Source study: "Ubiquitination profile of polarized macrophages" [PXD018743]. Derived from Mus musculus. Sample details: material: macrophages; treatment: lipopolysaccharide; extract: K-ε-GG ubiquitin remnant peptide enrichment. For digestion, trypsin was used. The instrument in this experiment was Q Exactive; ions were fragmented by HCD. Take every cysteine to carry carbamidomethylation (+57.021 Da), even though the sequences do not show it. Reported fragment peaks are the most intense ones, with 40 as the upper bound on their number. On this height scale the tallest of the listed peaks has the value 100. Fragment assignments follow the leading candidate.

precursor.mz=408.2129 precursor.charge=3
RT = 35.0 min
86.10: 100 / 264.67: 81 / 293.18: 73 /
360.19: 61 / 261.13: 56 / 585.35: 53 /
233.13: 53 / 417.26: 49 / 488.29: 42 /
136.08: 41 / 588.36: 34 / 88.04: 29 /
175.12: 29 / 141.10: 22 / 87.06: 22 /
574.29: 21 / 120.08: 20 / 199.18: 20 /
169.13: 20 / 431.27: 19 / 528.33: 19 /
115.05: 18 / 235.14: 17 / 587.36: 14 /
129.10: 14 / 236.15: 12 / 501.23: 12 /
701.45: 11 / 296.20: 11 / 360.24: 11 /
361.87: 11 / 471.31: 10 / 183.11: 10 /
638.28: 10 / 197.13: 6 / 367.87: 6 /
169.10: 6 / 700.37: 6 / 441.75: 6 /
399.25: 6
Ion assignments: 175.12: y1 +R, 417.26: y2 +K(gg), 488.29: y3 +A, 585.35: y4 +P, 293.18: y4(2+), 700.37: y5 +D, 261.13: b2 +M(ox)L, 360.19: b3 +V, 638.28: b5 +YD, 197.13: b2-CH4SO, 296.20: b3-CH4SO, 574.29: b5-CH4SO, 233.13: a2, 141.10: int PA-CO, 169.10: int PA, 86.10: Imm-L/I, 88.04: Imm-D, 136.08: Imm-Y
Sequence: M(ox)LVYDPAK(gg)R
Est. probability: 99%
Modified residues: oxidation on M1 and a diglycine remnant of ubiquitin on K8
Formula: C53H87N15O16S
Calculated monoisotopic mass: 1221.6176 Da
Precursor error: -0.6 ppm
Backbone bonds with an ion: 7 of 8
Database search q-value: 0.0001
Residues whose order the peaks leave open: M1-L2